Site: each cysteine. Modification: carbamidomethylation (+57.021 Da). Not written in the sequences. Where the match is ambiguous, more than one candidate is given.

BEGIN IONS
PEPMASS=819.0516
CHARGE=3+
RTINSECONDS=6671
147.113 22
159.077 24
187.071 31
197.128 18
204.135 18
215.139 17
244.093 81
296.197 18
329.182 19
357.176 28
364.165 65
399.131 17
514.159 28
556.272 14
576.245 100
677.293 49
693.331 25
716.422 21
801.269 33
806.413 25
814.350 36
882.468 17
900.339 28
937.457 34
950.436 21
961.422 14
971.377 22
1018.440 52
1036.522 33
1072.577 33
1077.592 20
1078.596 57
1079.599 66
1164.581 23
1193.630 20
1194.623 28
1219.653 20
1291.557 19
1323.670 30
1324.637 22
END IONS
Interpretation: DAGLQAHLMVQCLGFHTPDCGK - 99%
Modifications: only the fixed ones
Precursor mass error: +3.5 ppm
Bond coverage: 17 of 21
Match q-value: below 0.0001
Neutral mass: 2454.133 Da
Residues whose order the peaks leave open: D1-A2, Q5-A6, C12-L13, P18-D19
Ions assigned:
147.11 → y1
159.08 → a2
187.07 → b2
204.14 → y2
244.09 → b3
329.18 → a4
357.18 → b4
364.17 → y3
556.27 → b6
576.25 → y5
677.29 → y6
693.33 → b7
806.41 → b8
814.35 → y7
937.46 → b9
950.44 → y16++
961.42 → y8
1018.44 → y9
1036.52 → b10
1164.58 → b11
1291.56 → y11

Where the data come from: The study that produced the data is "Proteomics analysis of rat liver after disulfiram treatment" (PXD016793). The sample analysed here came from Rattus norvegicus. Proteolytic enzyme: trypsin. Instrument and fragmentation method: Q Exactive, HCD.